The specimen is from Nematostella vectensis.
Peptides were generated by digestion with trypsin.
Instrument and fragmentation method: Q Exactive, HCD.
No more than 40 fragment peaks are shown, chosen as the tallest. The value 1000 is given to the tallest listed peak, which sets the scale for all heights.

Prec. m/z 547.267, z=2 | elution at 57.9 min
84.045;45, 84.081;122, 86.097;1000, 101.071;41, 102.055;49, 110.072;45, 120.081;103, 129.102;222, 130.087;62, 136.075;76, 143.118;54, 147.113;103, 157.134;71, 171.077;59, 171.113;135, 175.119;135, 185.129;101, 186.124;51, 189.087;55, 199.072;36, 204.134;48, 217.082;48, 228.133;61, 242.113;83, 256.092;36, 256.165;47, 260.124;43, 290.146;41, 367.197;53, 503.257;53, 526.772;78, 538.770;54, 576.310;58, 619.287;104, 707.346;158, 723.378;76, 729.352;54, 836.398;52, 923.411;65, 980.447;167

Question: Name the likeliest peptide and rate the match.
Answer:
1. IGSEGFNVDR (99%)

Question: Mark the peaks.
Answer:
- 84.05: E-H2O immonium
- 86.10: L/I immonium
- 102.06: E immonium
- 120.08: F immonium
- 143.12: a(2)
- 171.11: b(2)
- 175.12: y(1)
- 189.09: int(SE-CO)
- 199.07: int(SE-H2O)
- 217.08: int(SE)
- 290.15: y(2)
- 503.26: y(4)
- 707.35: y(6)
- 980.45: y(9)

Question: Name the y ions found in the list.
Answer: y1, y2, y4, y6 and y9.

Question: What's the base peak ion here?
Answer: The peak at m/z 86.097 is the ion L/I immonium, which here means the immonium ion of leucine or isoleucine.

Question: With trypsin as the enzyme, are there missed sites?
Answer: No site was missed.